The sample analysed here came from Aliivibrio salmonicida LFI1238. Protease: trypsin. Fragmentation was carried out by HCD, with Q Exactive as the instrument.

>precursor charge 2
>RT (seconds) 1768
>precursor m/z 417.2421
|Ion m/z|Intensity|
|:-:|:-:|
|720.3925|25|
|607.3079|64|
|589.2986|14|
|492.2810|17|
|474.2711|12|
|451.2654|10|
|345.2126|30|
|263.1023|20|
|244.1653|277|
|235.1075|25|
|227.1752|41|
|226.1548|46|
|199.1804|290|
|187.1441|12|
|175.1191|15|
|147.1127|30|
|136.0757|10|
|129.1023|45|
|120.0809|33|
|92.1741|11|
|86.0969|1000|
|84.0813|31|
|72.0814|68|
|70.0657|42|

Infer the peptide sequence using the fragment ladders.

Precursor neutral mass is 832.470 Da (m/z 417.2421, charge state 2+).

y ladder as read from the C-terminus, with water plus a proton (19.018) as the base:
y1 147.1127: +128.0949 = K
y2 244.1653: +97.0526 = P
y3 345.2126: +101.0473 = T
y4 492.2810: +147.0684 = F
y5 607.3079: +115.0269 = D
y6 720.3925: +113.0846 = L/I
The gap from the last y ion to the whole peptide (MH+) is 113.08, which corresponds to L/I

Result: LLDFTPK, 832.469 Da (calculated). Telling L from I takes more than these masses.

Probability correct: 0.99
Fragment matches: 70.07: imm(P) | 84.08: imm(K-NH3) | 86.10: imm(L/I) | 120.08: imm(F) | 129.10: y1-H2O | 147.11: y1 | 199.18: a2 | 226.15: y2-H2O | 227.18: b2 | 235.11: DF-CO internal | 244.17: y2 | 263.10: DF internal | 345.21: y3 | 474.27: y4-H2O | 492.28: y4 | 589.30: y5-H2O | 607.31: y5 | 720.39: y6